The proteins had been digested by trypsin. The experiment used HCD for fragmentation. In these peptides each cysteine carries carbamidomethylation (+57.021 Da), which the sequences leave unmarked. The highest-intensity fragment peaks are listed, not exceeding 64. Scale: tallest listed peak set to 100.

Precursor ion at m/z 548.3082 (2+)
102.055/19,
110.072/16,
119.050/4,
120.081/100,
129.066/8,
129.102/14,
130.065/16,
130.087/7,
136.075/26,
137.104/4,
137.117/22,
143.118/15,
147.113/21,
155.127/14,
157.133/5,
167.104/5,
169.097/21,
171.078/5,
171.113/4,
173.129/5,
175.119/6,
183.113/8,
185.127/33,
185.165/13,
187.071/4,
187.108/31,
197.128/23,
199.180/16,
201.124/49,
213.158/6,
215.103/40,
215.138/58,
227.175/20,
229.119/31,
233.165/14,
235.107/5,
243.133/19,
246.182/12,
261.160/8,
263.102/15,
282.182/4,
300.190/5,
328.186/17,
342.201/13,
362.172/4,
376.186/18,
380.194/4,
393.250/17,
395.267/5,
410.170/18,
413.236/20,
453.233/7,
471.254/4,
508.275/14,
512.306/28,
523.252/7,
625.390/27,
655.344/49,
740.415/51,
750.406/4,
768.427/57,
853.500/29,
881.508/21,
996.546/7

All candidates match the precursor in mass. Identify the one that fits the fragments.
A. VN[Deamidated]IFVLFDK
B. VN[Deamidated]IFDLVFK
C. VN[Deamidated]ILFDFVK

(C)

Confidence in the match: almost certain
Peaks accounted for: {"120.081": "Imm-F", "129.102": "y1-H2O", "130.087": "y1-NH3", "147.113": "y1", "187.108": "a2", "215.103": "b2", "246.182": "y2", "300.190": "a3", "328.186": "b3", "342.201": "N[Deamidated]IL internal", "362.172": "DFV internal", "376.186": "LFD internal", "393.250": "y3", "410.170": "FDF internal", "508.275": "y4", "523.252": "LFDF internal", "655.344": "y5", "750.406": "y6-H2O", "768.427": "y6", "881.508": "y7", "996.546": "y8"}